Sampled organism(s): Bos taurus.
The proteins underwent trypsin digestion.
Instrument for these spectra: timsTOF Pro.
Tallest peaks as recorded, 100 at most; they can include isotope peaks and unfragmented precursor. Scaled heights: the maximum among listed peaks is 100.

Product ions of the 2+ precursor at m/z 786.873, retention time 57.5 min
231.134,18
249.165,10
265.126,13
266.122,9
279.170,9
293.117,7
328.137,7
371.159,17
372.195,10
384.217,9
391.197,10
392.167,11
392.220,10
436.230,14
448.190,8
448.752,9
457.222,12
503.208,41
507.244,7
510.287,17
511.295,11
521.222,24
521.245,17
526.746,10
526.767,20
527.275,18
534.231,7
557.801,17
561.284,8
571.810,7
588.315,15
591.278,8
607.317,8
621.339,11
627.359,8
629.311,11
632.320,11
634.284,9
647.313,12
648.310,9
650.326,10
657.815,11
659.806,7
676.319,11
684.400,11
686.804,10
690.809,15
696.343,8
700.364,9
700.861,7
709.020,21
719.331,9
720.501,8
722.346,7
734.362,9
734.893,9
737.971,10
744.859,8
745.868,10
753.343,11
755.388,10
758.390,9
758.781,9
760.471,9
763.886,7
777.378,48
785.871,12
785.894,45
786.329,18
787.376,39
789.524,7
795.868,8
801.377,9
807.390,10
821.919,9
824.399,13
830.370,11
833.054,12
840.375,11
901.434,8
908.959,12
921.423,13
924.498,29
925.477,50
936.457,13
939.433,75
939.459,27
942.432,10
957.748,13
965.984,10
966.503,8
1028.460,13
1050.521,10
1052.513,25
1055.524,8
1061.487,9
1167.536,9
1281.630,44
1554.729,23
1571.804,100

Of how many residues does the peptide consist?
12 residues long.

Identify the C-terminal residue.
Arginine (R)

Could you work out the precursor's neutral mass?
The calculation (m/z − 1.00728) × 2 returns 1571.731 Da.

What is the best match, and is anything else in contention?
EYLDIDQM[+15.9949]IFNR
Confidence in the match: 99%

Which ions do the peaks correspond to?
{"939.433": "y7", "503.208": "b4-H2O", "1052.513": "y8", "521.222": "b4", "526.767": "y8++", "436.230": "y3", "824.399": "y6", "921.423": "y7-H2O", "807.390": "y6-NH3", "1167.536": "y9", "696.343": "y5", "722.346": "y11++", "293.117": "b2"}

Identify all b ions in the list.
b2 and b4.